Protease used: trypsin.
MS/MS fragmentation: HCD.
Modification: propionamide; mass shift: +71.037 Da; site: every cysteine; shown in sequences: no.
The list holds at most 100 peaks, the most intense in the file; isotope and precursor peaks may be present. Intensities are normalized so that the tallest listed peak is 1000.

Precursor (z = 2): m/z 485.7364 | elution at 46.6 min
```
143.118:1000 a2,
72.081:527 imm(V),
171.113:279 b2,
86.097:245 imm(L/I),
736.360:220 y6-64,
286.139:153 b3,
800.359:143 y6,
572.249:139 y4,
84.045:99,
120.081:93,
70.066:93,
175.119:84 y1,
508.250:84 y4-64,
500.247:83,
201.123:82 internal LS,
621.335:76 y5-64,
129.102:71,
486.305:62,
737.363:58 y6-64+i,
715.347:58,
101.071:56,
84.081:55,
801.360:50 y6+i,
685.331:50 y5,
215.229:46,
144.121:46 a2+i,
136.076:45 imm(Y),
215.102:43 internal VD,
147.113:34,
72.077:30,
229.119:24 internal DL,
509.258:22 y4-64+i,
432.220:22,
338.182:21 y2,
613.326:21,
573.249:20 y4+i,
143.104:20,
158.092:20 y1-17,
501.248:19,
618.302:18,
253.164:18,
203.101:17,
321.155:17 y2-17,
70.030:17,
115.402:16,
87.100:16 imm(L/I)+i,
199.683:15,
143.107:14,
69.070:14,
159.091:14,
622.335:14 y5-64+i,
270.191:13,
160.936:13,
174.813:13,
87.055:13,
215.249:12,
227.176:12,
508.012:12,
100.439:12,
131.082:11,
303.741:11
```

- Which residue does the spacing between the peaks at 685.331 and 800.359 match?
  A difference of 115.028 is observed; it matches aspartate (D), residue mass 115.027.

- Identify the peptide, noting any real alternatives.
  AVDLSM[Oxidation]YR, 0.99